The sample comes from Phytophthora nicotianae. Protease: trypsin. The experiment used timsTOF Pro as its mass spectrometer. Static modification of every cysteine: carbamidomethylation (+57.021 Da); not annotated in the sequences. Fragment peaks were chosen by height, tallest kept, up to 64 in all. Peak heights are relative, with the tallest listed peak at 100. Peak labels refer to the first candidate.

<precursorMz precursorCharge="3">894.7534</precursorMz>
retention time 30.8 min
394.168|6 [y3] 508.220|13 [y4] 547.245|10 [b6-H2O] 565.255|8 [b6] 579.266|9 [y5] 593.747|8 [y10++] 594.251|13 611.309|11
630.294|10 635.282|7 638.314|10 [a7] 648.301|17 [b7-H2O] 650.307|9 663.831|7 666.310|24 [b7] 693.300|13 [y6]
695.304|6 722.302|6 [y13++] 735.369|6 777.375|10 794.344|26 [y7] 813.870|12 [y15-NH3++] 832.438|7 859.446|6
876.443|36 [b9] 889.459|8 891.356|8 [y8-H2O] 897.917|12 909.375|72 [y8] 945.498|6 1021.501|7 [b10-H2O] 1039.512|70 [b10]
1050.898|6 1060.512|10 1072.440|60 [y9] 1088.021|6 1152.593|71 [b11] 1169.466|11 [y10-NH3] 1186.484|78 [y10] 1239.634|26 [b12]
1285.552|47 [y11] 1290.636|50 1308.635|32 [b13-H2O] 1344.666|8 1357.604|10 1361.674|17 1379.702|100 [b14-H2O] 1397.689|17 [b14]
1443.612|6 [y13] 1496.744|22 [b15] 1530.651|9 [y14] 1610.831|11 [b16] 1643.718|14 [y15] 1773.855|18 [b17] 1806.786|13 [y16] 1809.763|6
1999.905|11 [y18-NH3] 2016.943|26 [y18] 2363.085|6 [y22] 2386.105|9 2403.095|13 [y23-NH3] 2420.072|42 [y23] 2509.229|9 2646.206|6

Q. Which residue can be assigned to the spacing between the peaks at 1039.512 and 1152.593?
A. Here the gap is 113.081, a match for leucine or isoleucine (L/I) with its residue mass of 113.084.

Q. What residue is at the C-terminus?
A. K, lysine.

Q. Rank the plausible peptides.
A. VYGSGTTPLYLSSAVNYDTNANSCK
Assignment confidence: high, 99%

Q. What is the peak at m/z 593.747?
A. You are looking at y10++ at m/z 593.747, which corresponds to the last 10 residues (NYDTNANSCK), charge 2+.